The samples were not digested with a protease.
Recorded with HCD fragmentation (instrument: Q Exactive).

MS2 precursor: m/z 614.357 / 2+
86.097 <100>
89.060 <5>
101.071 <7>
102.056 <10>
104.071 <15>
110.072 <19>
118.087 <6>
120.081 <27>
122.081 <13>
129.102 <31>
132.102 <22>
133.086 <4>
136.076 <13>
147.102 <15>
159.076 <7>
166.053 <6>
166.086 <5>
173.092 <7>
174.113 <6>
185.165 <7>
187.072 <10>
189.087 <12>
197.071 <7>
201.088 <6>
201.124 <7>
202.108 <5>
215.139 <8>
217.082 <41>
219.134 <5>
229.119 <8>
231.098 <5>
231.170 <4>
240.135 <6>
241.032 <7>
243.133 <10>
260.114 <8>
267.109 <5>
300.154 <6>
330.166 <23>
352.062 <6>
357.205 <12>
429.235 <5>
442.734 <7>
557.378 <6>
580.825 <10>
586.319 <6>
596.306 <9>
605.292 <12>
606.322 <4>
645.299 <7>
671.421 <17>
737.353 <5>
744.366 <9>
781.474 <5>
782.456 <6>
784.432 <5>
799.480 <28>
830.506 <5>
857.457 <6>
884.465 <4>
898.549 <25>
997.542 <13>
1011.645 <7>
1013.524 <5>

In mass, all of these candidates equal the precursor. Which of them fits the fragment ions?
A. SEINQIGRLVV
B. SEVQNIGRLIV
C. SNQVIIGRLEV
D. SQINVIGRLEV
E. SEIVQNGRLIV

Select E (SEIVQNGRLIV). b and y ions matched to peaks: 5 for A, 8 for B, 1 for C, 1 for D and 12 for E.

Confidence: 99%
Peak identities:
m/z 86.097: immonium L/I
m/z 101.071: immonium Q
m/z 102.056: immonium E
m/z 118.087: y(1)
m/z 189.087: a(2)
m/z 215.139: EI-CO internal
m/z 217.082: b(2)
m/z 231.170: y(2)
m/z 243.133: EI internal
m/z 330.166: b(3)
m/z 429.235: b(4)
m/z 442.734: b(8)++
m/z 557.378: y(5)
m/z 671.421: y(6)
m/z 782.456: y(7)-NH3
m/z 799.480: y(7)
m/z 884.465: b(8)
m/z 898.549: y(8)
m/z 997.542: b(9)